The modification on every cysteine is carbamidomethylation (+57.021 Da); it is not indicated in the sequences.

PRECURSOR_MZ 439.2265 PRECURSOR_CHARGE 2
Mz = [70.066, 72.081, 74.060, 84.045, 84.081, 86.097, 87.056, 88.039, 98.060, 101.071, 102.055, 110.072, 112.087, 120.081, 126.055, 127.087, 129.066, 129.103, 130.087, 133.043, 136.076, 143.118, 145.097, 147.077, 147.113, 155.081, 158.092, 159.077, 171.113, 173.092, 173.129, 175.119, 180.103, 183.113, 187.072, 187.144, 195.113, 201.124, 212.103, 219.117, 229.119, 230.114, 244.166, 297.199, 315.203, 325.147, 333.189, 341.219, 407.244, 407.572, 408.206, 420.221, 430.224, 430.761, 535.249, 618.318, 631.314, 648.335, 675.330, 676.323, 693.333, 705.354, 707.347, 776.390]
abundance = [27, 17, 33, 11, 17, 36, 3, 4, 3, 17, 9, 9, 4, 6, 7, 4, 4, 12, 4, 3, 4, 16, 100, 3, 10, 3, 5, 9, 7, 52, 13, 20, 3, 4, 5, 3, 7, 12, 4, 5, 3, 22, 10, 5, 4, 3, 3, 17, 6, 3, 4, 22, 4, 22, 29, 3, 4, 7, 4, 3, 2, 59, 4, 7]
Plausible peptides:
#1 TAGLDSSAR, very strong
Elemental formula: C34H60N12O15
Matched intensity: 62%
Bond coverage: 7 of 8
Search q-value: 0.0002
Precursor neutral mass: 876.438 Da
What each peak is:
175.119	y1
333.189	y3
420.221	y4
535.249	y5
648.335	y6
705.354	y7
776.390	y8
173.092	b2
230.114	b3
158.092	y1-17
155.081	b2-18
212.103	b3-18
74.060	a1
145.097	a2
101.071	internal AG-28
129.066	internal AG
143.118	internal GL-28
159.077	internal SA
171.113	internal GL
201.124	internal LD-28
229.119	internal LD
86.097	Imm-L/I
88.039	Imm-D
112.087	Imm-R-17

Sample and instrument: Organism of origin: Mus musculus. Enzyme: trypsin. Instrument: Q Exactive, HCD.